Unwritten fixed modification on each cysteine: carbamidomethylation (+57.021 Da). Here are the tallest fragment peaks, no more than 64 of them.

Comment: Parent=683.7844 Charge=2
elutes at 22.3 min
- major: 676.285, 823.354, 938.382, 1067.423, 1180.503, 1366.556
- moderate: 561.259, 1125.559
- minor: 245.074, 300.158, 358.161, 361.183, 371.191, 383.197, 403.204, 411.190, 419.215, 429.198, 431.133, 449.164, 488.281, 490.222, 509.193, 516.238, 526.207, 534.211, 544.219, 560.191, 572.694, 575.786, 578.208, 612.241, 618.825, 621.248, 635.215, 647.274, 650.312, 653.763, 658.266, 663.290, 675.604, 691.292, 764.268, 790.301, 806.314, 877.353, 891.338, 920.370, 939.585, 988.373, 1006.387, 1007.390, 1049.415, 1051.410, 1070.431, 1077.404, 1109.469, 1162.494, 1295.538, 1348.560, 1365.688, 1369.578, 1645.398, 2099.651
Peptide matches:
1) ADIEDFDAEGER: 99%
PTMs: none; Calculated mass: 1365.5685 Da; Error: -10.4 ppm; Intensity explained: 77%; Bond coverage: 9 of 11; Protein: Fimbrin (PDIGIT_LOCUS8514, A0A9W4XKY7); Protein's organism: Periconia digitata; Precursor neutral mass: 1365.554 Da
Peaks accounted for: 938.382 y8 | 1067.423 y9 | 823.354 y7 | 676.285 y6 | 1180.503 y10 | 561.259 y5 | 490.222 y4 | 1049.415 y9-H2O | 429.198 b4 | 806.314 b7 | 544.219 b5 | 691.292 b6 | 300.158 b3 | 1162.494 y10-H2O | 361.183 y3 | 358.161 int. DIE | 1007.390 b9 M+1 | 1006.387 b9 | 877.353 b8 | 411.190 b4-H2O | 920.370 y8-H2O | 526.207 b5-H2O | 658.266 y6-H2O | 245.074 int. ED | 1295.538 y11 | 449.164 int. DFDA | 534.211 y9(2+) | 988.373 b9-H2O

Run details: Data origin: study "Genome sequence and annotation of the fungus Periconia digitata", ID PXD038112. Organism of origin: Periconia digitata. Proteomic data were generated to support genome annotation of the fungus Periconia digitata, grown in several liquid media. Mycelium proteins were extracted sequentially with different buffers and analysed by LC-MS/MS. The sample: strain: Y3 (CNCM I-4278); material: mycelium. Digestion was done with trypsin. Instrument for these spectra: timsTOF Pro.